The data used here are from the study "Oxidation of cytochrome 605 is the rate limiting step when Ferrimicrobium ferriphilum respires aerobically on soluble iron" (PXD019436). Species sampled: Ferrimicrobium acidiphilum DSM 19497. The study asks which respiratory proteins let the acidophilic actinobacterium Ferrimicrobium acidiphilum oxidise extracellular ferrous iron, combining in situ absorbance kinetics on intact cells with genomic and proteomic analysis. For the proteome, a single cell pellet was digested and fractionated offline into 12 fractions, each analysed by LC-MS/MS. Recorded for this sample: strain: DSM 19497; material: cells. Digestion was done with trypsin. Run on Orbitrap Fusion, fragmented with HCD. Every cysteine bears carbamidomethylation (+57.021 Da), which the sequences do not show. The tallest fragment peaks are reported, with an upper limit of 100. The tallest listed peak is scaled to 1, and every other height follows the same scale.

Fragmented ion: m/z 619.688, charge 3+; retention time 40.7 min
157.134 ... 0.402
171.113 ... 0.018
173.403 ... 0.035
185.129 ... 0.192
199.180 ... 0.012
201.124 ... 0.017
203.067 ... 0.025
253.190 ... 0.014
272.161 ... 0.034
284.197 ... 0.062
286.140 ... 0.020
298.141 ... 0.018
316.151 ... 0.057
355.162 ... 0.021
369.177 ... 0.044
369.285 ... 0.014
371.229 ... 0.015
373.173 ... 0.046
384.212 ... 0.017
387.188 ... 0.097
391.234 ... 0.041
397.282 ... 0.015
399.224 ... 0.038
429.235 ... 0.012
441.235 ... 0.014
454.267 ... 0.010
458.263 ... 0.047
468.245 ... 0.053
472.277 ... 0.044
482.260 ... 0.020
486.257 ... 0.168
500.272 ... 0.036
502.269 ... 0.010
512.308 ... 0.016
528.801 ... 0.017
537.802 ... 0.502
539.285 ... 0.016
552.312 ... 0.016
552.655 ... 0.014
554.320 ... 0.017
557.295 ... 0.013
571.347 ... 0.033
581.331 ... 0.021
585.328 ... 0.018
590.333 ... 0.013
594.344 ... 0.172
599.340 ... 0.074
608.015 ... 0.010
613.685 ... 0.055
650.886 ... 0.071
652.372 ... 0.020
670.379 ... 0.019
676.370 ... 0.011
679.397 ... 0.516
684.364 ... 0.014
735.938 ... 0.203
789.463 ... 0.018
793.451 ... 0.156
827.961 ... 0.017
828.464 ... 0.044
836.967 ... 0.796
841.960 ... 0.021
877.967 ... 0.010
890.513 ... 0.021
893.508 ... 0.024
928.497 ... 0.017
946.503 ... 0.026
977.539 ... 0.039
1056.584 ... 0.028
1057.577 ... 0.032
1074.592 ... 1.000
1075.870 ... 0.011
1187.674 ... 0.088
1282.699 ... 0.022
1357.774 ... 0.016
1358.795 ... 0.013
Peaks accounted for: 391.234 -> y3 +PFK, 789.463 -> y6 +LRE, 890.513 -> y7 +T, 977.539 -> y8 +S, 1074.592 -> y9 +P, 537.802 -> y9(2+), 1187.674 -> y10 +I, 594.344 -> y10(2+), 650.886 -> y11(2+) +L, 1357.774 -> y12 +G, 679.397 -> y12(2+), 735.938 -> y13(2+) +L, 793.451 -> y14(2+) +D, 836.967 -> y15(2+) +S, 893.508 -> y16(2+) +L, 185.129 -> b2 +AL, 272.161 -> b3 +S, 387.188 -> b4 +D, 500.272 -> b5 +L, 557.295 -> b6 +G, 670.379 -> b7 +L, 502.269 -> y4-H2O, 1056.584 -> y9-H2O, 1057.577 -> y9-NH3, 528.801 -> y9-H2O(2+), 827.961 -> y15-H2O(2+), 369.177 -> b4-H2O, 482.260 -> b5-H2O, 539.285 -> b6-H2O, 652.372 -> b7-H2O, 157.134 -> a2, 472.277 -> a5, 613.685 -> precursor-H2O(3+), 171.113 -> int. LG, 201.124 -> int. LS, 203.067 -> int. SD, 284.197 -> int. LGL, 286.140 -> int. DLG, 298.141 -> int. LSD-H2O, 316.151 -> int. LSD, 373.173 -> int. SDLG, 397.282 -> int. LGLI, 399.224 -> int. DLGL, 429.235 -> int. LSDL, 684.364 -> int. PSTLRE
ID: ALSDLGLIPSTLREPFK
Confidence: high
Not ruled out: nothing close
Mods: none
Chemical formula: C85H141N21O25
Monoisotopic mass: 1856.0407 Da
Share of listed intensity explained: 86%
Protein match: Leucine--tRNA ligase (leuS, A0A0D8FV22)
Location: 559-575
Protein's organism: Ferrimicrobium acidiphilum
Precursor neutral mass: 1856.042 Da
Stretches of unproven order: L12-E14, P15-K17